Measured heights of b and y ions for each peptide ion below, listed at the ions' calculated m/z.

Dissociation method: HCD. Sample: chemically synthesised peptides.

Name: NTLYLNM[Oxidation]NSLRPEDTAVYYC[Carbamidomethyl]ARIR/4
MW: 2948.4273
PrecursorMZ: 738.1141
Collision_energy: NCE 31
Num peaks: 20
175.12 84 y1
216.10 431 b2
329.18 193 b3
492.25 47 b4
590.63 27 y14³⁺
636.83 201 y10²⁺
657.34 30 y16³⁺
694.34 53 y11²⁺
695.35 106 y17³⁺
717.36 34 b12²⁺
744.36 101 y18³⁺
782.38 487 y19³⁺
807.39 117 y13²⁺
820.07 570 y20³⁺
838.44 26 y6
874.42 999 y21³⁺
885.44 52 y14²⁺
912.12 503 y22³⁺
985.50 34 y16²⁺
1001.50 44 y7

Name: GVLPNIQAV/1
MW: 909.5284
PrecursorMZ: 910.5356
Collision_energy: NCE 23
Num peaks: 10
270.18 17 b3
317.18 25 y3
367.23 7 b4
430.27 17 y4
481.28 47 b5
594.36 366 b6
641.36 999 y6
722.42 236 b7
754.45 216 y7
793.46 276 b8

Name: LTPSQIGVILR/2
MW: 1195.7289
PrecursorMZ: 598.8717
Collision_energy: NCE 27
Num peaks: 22
175.12 11 y1
215.14 82 b2
288.20 10 y2
399.22 2 b4
399.76 10 y7²⁺
401.29 22 y3
443.28 6 y8²⁺
491.81 999 y9²⁺
500.36 12 y4
527.28 6 b5
542.33 54 y10²⁺
557.38 110 y5
640.37 4 b6
670.46 52 y6
697.39 1 b7
796.46 1 b8
798.52 33 y7
885.55 38 y8
909.54 1 b9
982.60 133 y9
1022.62 1 b10
1083.65 2 y10

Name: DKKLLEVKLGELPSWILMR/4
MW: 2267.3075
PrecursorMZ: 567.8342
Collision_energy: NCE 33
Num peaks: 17
175.12 890 y1
200.14 102 b5³⁺
244.13 126 b2
306.16 300 y2
372.22 65 b3
419.24 999 y3
451.75 137 y7²⁺
485.31 84 b4
532.33 937 y4
534.34 96 b9²⁺
598.39 103 b5
627.38 292 b11²⁺
683.92 513 b12²⁺
718.41 542 y5
727.43 249 b6
775.96 328 b14²⁺
805.44 336 y6

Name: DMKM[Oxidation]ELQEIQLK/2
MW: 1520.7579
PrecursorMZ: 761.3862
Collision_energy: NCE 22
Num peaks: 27
147.11 85 y1
247.07 15 b2
260.20 145 y2
375.17 125 b3
388.26 183 y3
501.34 121 y4
511.22 17 b8²⁺
522.21 49 b4
567.76 26 b9²⁺
574.30 11 y9²⁺
630.38 116 y5
631.79 83 b10²⁺
638.35 501 y10²⁺
651.25 72 b5
688.33 76 b11²⁺
703.87 999 y11²⁺
758.44 166 y6
764.33 124 b6
871.52 126 y7
892.39 54 b7
1000.57 147 y8
1021.43 88 b8
1134.52 93 b9
1147.60 240 y9
1262.58 85 b10
1275.70 28 y10
1375.66 59 b11

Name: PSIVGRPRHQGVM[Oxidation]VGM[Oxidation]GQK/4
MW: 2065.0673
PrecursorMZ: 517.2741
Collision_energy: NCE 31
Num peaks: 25
147.11 990 y1
185.09 468 b2
275.17 99 y2
298.18 55 b3
305.69 41 b6²⁺
318.16 69 y6²⁺
332.19 245 y3
395.89 186 b11³⁺
428.91 269 b12³⁺
454.27 45 b5
477.93 637 b13³⁺
479.23 70 y4
510.95 105 b14³⁺
529.96 165 b15³⁺
536.25 306 y5
538.28 41 y14³⁺
557.28 71 y15³⁺
590.31 220 y16³⁺
593.33 382 b11²⁺
628.00 412 y17³⁺
635.32 351 y6
642.87 365 b12²⁺
657.01 999 y18³⁺
716.39 284 b13²⁺
794.43 220 b15²⁺

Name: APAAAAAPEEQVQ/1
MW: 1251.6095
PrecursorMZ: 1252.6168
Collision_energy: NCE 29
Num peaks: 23
147.08 28 y1
169.10 25 b2
240.13 102 b3
246.14 29 y2
311.17 155 b4
374.20 42 y3
382.21 203 b5
453.25 501 b6
503.25 34 y4
524.28 512 b7
621.34 27 b8
632.29 4 y5
729.34 999 y6
750.38 59 b9
800.38 230 y7
871.42 40 y8
879.42 82 b10
942.45 21 y9
1007.48 119 b11
1013.49 15 y10
1084.53 4 y11
1106.55 136 b12
1181.58 17 y12